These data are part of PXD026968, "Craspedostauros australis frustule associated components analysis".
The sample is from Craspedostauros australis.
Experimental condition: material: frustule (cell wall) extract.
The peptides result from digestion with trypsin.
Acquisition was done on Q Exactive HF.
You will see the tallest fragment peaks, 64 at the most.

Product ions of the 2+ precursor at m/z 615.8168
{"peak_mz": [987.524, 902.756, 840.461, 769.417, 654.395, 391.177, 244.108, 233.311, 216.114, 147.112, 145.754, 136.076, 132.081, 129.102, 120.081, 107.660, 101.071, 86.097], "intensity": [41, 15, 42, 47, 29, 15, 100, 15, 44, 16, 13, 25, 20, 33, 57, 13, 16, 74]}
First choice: GWFADAVSHLK - 99%
Modified residues: none; Elemental formula: C58H83N15O15; Calculated monoisotopic mass: 1229.6193 Da; Error: -0.2 ppm; Share of listed intensity explained: 81%; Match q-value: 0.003; Protein match: phosphoserine transaminase (CAUS1442_LOCUS12577, A0A7S0F4M4); Protein positions: 96-106; Observed mass: 1229.619 Da; Order not fixed by the main ion series: G1-W2, A6-L10
Fragment assignments: y1+ +K (147.112), y6+ (654.395), y7+ +D (769.417), y8+ +A (840.461), y9+ +F (987.524), b2+ +GW (244.108), b3+ +F (391.177), y1-H2O+ (129.102), a2+ (216.114), imm(L/I) (86.097), imm(F) (120.081)